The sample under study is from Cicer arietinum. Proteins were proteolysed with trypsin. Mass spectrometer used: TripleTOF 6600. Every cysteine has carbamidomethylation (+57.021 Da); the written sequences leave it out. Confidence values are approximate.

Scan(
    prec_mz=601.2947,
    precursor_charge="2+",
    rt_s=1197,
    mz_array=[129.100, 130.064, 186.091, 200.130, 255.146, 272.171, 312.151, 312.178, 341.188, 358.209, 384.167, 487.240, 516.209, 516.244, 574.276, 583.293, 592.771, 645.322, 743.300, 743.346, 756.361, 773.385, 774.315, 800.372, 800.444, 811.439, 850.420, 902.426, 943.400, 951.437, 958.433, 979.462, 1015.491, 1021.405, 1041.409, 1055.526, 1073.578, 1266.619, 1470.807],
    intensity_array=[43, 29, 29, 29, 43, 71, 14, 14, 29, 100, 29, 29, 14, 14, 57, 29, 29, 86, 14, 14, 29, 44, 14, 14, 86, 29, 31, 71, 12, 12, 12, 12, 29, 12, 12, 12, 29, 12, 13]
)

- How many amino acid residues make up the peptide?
  Residue count: 10.

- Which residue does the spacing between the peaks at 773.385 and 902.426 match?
  The gap is 129.041, which matches glutamate (E), residue mass 129.043.

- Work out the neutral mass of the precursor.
  The expression (m/z − 1.00728) × 2 evaluates to 1200.575 Da.

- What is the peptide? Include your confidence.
  WIEQASEPNK (very high)

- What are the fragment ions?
  a(2)+: 272.171
y(3)-NH3+: 341.188
y(3)+: 358.209
y(5)+: 574.276
precursor-NH3++: 592.771
y(6)+: 645.322
y(7)-NH3+: 756.361
y(7)+: 773.385
y(8)+: 902.426
y(9)+: 1015.491

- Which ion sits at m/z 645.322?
  m/z: 645.322 | Ion: y(6)+ | Description: the last 6 residues (ASEPNK), charge 1+

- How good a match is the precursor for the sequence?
  m/z (calc) = 601.2960; error = -2.2 ppm.